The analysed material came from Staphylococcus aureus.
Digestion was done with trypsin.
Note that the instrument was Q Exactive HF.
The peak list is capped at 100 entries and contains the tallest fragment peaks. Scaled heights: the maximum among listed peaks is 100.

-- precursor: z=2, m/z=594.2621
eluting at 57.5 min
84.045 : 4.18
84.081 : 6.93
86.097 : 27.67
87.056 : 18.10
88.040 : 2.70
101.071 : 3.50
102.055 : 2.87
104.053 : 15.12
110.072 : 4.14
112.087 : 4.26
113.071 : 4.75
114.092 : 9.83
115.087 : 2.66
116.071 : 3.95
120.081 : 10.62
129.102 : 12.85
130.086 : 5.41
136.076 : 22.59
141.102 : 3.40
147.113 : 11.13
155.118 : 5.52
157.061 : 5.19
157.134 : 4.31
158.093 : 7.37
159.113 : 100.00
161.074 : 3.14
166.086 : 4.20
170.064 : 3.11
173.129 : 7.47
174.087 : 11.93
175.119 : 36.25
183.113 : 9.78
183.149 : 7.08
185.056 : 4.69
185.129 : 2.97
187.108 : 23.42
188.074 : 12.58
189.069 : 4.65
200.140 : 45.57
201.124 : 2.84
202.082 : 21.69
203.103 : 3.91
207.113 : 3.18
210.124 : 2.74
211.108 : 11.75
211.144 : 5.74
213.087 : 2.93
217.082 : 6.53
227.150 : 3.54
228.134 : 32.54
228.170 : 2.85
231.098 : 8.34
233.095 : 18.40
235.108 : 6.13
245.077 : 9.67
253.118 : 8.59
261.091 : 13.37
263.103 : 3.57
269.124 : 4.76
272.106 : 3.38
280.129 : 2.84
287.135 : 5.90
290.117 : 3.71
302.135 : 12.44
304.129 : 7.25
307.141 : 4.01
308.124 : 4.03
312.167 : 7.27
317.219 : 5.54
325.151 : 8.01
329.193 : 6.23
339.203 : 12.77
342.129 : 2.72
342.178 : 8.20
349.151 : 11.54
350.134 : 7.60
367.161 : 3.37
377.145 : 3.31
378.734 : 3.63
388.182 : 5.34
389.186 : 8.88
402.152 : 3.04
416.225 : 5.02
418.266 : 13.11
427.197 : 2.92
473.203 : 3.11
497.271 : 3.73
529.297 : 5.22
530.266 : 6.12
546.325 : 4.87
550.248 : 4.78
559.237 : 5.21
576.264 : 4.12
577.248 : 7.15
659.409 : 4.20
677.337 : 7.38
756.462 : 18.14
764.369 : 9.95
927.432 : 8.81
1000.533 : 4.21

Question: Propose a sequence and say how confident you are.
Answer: MEYSFNSPGR
Confidence in the match: 99%

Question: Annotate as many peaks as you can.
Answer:
| m/z | ion |
|---|---|
| 84.045 | imm E-H2O |
| 87.056 | imm N |
| 102.055 | imm E |
| 104.053 | imm M |
| 112.087 | imm R-NH3 |
| 120.081 | imm F |
| 136.076 | imm Y |
| 158.093 | y1-NH3 |
| 175.119 | y1 |
| 233.095 | a2 |
| 261.091 | b2 |
| 312.167 | y3-NH3 |
| 329.193 | y3 |
| 416.225 | y4 |
| 530.266 | y5 |
| 677.337 | y6 |
| 764.369 | y7 |
| 927.432 | y8 |
Probably co-isolated: SVDEPLQTGIK, charge 2, m/z 593.82; its peaks: y1 147.113, b2 187.108, b3 302.135, y3 317.219, y4 418.266, y5 546.325, y6 659.409, y7 756.462, y9 1000.533